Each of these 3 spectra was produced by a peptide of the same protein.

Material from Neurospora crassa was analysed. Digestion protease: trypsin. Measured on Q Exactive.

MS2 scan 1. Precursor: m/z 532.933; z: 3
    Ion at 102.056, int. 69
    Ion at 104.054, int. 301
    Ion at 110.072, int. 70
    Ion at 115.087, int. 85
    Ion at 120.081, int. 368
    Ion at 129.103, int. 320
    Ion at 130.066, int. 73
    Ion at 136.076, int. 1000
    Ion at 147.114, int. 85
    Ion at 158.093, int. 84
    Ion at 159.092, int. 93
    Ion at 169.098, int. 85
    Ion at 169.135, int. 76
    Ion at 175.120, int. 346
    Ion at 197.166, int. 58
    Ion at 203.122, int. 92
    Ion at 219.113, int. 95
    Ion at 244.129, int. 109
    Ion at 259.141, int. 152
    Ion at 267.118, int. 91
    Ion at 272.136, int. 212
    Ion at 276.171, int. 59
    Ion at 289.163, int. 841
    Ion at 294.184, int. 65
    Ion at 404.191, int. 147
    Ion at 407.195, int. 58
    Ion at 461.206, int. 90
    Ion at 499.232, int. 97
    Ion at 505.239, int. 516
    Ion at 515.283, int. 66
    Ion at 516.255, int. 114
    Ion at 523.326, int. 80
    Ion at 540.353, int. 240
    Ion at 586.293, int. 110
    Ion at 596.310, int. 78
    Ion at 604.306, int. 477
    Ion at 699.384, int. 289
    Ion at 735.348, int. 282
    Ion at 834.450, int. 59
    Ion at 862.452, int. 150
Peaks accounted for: 104.054 imm. M, 136.076 imm. Y, 158.093 y1-17, 159.092 imm. W, 175.120 y1, 244.129 b2, 272.136 y2-17, 289.163 y2, 404.191 y3, 505.239 y4, 586.293 b5, 604.306 y5, 699.384 b6, 735.348 y6, 834.450 a7, 862.452 b7
Putative peptide: KDWVGLYMVTDNR - 99%

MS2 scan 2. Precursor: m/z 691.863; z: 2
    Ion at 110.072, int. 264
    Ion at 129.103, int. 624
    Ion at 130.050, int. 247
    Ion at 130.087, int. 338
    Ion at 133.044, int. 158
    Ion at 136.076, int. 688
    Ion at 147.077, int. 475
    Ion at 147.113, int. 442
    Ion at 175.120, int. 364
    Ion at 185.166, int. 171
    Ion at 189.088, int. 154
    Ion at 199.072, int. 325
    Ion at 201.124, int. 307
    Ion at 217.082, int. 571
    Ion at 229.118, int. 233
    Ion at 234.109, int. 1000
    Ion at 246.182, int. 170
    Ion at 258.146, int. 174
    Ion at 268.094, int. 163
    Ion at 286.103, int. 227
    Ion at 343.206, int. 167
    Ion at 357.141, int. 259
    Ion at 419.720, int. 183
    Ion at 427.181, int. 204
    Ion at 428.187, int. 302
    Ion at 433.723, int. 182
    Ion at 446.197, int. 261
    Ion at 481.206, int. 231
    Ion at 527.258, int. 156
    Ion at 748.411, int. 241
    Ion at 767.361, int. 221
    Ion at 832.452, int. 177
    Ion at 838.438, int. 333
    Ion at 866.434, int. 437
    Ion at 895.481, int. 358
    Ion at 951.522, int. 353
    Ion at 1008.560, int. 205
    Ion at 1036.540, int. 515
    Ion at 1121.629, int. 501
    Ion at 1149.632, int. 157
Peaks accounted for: 136.076 imm. Y, 175.120 y1, 189.088 a2, 199.072 b2-18, 217.082 b2, 286.103 b3-18, 343.206 y3, 357.141 b4-18, 748.411 y6, 895.481 y7, 1008.560 y8
Putative peptide: DTSALFNKYPAR - 90%

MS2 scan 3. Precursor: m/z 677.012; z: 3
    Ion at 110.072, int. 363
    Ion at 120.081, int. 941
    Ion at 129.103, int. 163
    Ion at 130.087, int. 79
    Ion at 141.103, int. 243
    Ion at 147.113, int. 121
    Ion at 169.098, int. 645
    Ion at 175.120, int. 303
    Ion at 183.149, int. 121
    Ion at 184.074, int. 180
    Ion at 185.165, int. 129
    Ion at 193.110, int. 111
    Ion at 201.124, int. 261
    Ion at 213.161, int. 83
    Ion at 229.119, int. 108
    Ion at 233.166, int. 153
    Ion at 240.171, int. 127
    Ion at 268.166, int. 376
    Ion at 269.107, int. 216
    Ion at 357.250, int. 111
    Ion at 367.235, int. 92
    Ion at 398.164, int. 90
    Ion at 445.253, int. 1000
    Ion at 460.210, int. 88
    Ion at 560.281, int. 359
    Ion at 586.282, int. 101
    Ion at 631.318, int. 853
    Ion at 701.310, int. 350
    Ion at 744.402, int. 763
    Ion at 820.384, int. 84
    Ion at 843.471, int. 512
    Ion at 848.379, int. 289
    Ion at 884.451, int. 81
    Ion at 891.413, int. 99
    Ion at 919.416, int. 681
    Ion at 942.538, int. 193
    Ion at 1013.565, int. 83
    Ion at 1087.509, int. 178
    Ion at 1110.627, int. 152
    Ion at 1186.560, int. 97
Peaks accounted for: 110.072 imm. H, 120.081 imm. F, 141.103 internal AP-28, 169.098 internal AP, 175.120 y1, 185.165 internal VL-28, 201.124 internal ID-28, 213.161 internal VL, 229.119 internal ID, 268.166 internal PAV, 269.107 b2, 367.235 internal PAVV, 398.164 b3-18, 445.253 y4, 460.210 b8(2+), 560.281 y5, 586.282 b5, 631.318 y6, 701.310 b6, 744.402 y7, 820.384 a7, 843.471 y8, 848.379 b7, 919.416 b8, 942.538 y9, 1087.509 b10, 1110.627 y11
Putative peptide: HMFGIDFAPAVVLADGNVR - 90%

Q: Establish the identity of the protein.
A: Phosphatidylethanolamine N-methyltransferase (chol-1, Q7SAJ6).

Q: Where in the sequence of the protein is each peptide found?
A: DTSALFNKYPAR (663-674), KDWVGLYMVTDNR (746-758), HMFGIDFAPAVVLADGNVR (913-931).

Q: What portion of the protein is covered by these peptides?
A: 5% (44 of 965 residues).